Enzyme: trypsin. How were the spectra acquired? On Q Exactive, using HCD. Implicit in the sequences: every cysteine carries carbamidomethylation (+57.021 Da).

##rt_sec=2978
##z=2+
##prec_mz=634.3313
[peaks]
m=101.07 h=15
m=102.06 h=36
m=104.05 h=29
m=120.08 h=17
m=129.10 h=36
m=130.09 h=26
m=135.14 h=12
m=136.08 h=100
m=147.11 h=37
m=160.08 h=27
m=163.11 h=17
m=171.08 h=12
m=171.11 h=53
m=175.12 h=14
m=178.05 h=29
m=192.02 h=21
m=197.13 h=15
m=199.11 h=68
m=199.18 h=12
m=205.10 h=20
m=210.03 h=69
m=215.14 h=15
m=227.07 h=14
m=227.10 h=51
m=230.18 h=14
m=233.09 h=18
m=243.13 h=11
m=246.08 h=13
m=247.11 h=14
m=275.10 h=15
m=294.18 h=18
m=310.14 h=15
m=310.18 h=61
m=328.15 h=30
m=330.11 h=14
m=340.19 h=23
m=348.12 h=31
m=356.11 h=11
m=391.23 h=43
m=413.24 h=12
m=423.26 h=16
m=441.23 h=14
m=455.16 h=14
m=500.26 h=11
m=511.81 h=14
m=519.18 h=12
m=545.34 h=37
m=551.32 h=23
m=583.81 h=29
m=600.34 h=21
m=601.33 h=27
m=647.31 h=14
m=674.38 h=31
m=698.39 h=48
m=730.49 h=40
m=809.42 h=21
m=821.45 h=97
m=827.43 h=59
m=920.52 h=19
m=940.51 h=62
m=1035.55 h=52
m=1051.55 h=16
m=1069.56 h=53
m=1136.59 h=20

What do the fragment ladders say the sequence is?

The 2+ precursor ion, m/z 634.3313, has neutral mass 1266.648 Da.

y ions, from the C-terminus, starting at water plus a proton (19.018):
y1 147.11: +128.09 = K
y2 310.18: +163.07 = Y
y3 423.26: +113.08 = L/I
y? 551.32: +128.06 = a gap that may be Q, or A + G (this step gives no order)
y? 698.39: +147.07 = F
y? 827.43: +129.04 = E
y? 940.51: +113.08 = L/I
y? 1069.56: +129.05 = E
From the last y ion to the whole peptide (MH+): 198.10 = a gap that may be P + T (this step gives no order)

b series (read from the N-terminus; start 1.007, a proton):
b2 199.11: +198.10 = a gap that may be P + T (this step gives no order)
b3 328.15: +129.04 = E

That gives [198.10 Da]ELEF[128.06 Da]LYK; these steps do not settle the rest. I and L are not distinguished.

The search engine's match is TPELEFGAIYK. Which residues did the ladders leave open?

- TP: calculated 198.100, observed 198.10
- GA: calculated 128.059, observed 128.06
Peptide mass: 1266.650 Da (calculated).

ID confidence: 99%
Peak identities: immonium E 102.06; immonium F 120.08; y1-H2O+ 129.10; y1-NH3+ 130.09; immonium Y 136.08; y1+ 147.11; a2+ 171.11; b2+ 199.11; int EL-CO 215.14; int PE 227.10; int EL 243.13; b3-H2O+ 310.14; y2+ 310.18; b3+ 328.15; int PEL 340.19; y3+ 423.26; y5+ 551.32; y10++ 583.81; y6+ 698.39; y7-H2O+ 809.42; y7+ 827.43; y8+ 940.51; y9-H2O+ 1051.55; y9+ 1069.56